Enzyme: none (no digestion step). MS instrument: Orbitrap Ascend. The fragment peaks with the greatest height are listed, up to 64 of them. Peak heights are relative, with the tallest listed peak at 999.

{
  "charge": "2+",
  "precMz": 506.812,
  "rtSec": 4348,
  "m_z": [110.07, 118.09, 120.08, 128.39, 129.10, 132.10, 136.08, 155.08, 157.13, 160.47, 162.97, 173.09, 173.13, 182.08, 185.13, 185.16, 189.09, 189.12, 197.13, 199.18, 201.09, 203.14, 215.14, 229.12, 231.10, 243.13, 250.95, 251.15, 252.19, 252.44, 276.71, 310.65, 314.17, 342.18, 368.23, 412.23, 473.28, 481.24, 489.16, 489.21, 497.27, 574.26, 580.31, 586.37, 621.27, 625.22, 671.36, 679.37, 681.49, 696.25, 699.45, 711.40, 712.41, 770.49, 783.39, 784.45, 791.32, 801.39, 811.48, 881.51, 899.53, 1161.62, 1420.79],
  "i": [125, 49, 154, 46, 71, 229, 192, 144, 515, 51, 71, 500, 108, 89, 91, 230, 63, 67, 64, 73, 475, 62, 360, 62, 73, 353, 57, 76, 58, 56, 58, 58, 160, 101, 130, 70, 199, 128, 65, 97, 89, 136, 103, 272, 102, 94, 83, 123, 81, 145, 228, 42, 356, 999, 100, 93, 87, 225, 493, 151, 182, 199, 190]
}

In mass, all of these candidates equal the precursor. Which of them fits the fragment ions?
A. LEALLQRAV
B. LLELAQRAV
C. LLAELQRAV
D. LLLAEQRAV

A, namely LEALLQRAV.

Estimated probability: 0.99
Peak identities: 118.09 [y1 +V] | 189.12 [y2 +A] | 473.28 [y4 +QR] | 586.37 [y5 +L] | 699.45 [y6 +L] | 770.49 [y7 +A] | 899.53 [y8 +E] | 243.13 [b2 +LE] | 314.17 [b3 +A] | 215.14 [a2]